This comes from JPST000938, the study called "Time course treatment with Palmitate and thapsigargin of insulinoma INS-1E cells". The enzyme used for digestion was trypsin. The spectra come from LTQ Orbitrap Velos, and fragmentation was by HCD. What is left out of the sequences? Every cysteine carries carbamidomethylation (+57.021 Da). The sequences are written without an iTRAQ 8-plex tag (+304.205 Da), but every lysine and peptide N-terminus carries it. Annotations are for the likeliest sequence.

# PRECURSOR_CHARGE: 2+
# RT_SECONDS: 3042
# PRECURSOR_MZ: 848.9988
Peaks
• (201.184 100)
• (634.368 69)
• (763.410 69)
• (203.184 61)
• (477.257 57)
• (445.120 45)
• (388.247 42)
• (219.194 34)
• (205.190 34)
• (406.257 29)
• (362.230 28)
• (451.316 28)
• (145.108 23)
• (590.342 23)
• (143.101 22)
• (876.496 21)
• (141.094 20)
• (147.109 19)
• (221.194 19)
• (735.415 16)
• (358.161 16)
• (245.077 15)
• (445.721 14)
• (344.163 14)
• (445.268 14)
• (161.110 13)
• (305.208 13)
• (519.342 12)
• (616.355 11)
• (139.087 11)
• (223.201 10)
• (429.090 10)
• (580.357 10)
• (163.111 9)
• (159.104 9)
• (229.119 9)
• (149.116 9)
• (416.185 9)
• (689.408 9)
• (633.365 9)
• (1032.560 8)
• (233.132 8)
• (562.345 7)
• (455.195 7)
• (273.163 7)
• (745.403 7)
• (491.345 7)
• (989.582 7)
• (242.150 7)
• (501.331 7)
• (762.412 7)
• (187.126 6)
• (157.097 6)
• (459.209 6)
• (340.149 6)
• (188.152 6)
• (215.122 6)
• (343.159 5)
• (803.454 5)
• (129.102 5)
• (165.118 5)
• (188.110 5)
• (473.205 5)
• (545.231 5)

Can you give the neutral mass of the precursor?
Taking the proton mass 1.00728 off the m/z and then multiplying by 2 gives 1695.983 Da.

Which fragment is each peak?
mz,ion
451.316,y1
580.357,y2
406.257,b1
519.342,b2
634.368,b3
763.410,b4
876.496,b5
989.582,b6
562.345,y2-H2O
501.331,b2-H2O
616.355,b3-H2O
745.403,b4-H2O
491.345,a2
735.415,a4
340.149,int(LDE-H2O)
358.161,int(LDE)
305.208,cleaved tag

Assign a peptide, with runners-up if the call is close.
TLDEILQEK, 0.99

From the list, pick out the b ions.
b1, b2, b3, b4, b5 and b6.

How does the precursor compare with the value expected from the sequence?
The expected m/z is 849.0007, making the error -2.2 ppm.

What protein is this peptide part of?
Cyclin-dependent kinase 11B (Cdk11b, D4A3G2, Rattus norvegicus), residues 12 to 20.

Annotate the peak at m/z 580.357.
m/z: 580.357 | Ion: y2 | Description: the last 2 residues (EK), charge 1+